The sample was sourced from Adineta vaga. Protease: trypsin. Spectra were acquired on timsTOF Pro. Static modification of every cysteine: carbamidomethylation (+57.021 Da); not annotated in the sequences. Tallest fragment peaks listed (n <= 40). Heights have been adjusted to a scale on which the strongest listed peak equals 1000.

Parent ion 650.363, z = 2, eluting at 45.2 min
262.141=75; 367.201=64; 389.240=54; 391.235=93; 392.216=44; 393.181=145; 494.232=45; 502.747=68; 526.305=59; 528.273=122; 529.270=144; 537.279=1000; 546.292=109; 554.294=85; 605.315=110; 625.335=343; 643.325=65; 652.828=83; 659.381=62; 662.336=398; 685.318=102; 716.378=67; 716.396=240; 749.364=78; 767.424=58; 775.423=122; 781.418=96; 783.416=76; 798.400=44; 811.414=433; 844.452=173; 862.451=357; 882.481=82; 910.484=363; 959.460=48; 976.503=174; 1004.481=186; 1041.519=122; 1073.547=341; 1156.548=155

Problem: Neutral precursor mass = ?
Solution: A neutral mass of 1298.711 Da follows from (m/z − 1.00728) × 2.

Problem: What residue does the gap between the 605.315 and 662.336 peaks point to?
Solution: Here the gap is 57.021, a match for glycine (G) with its residue mass of 57.021.

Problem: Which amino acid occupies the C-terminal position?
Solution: Lysine, i.e. K.

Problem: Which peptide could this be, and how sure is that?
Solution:
  LIPNSIGSEIEK, 0.99

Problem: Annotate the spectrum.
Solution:
ion	m/z
y3	389.240
y5	605.315
y6	662.336
y7	775.423
y8	862.451
y9	976.503
y10	1073.547
y10^2	537.279
y9-NH3	959.460
y10-H2O^2	528.273

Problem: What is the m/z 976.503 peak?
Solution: At m/z 976.503 the ion is y9, which denotes the last 9 residues (NSIGSEIEK), charge 1+.

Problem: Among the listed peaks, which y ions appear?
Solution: y3, y5, y6, y7, y8, y9 and y10.

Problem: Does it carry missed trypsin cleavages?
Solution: Zero.

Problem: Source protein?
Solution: Small ribosomal subunit protein eS1 (EDS130_LOCUS25628, A0A814WRY6, Adineta ricciae), residues 190 to 201; it is shared, with other genes numbering 4.